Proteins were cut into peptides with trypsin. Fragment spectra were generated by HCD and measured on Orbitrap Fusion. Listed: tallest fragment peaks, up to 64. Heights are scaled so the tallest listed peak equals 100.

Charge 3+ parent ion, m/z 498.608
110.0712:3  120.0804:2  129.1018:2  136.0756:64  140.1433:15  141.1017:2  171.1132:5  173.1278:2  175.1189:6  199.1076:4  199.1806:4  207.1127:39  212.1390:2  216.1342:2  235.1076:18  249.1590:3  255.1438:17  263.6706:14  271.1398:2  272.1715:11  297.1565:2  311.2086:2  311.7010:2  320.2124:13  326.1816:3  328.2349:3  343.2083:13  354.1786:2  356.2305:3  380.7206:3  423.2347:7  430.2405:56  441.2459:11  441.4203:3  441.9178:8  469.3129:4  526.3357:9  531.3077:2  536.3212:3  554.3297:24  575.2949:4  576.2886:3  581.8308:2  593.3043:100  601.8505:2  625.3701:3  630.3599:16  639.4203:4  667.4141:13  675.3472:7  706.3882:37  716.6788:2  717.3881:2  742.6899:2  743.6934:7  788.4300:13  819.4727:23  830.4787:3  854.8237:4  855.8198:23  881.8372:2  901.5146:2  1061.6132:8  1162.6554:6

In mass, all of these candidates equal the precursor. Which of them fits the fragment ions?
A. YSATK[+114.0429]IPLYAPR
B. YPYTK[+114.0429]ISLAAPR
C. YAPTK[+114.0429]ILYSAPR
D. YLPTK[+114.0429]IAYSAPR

The answer is C. Matching b and y ions: 4 for A, 3 for B, 17 for C and 9 for D.

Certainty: 0.99
Ions assigned:
136.0756 → Y immonium
171.1132 → int PT-CO
175.1189 → y1
199.1076 → int PT
207.1127 → a2
235.1076 → b2
255.1438 → y2-NH3
272.1715 → y2
297.1565 → y5²⁺
326.1816 → y3-NH3
328.2349 → int K[+114.0429]I-CO
343.2083 → y3
356.2305 → int K[+114.0429]I
423.2347 → int PTK[+114.0429]-H2O
430.2405 → y4
441.2459 → int PTK[+114.0429]
469.3129 → int K[+114.0429]IL
531.3077 → y8²⁺
554.3297 → int PTK[+114.0429]I
575.2949 → y5-H2O
581.8308 → y9²⁺
593.3043 → y5
630.3599 → y10²⁺
667.4141 → int PTK[+114.0429]IL
675.3472 → b5
706.3882 → y6
788.4300 → b6
819.4727 → y7
830.4787 → int PTK[+114.0429]ILY
901.5146 → b7
1061.6132 → y8
1162.6554 → y9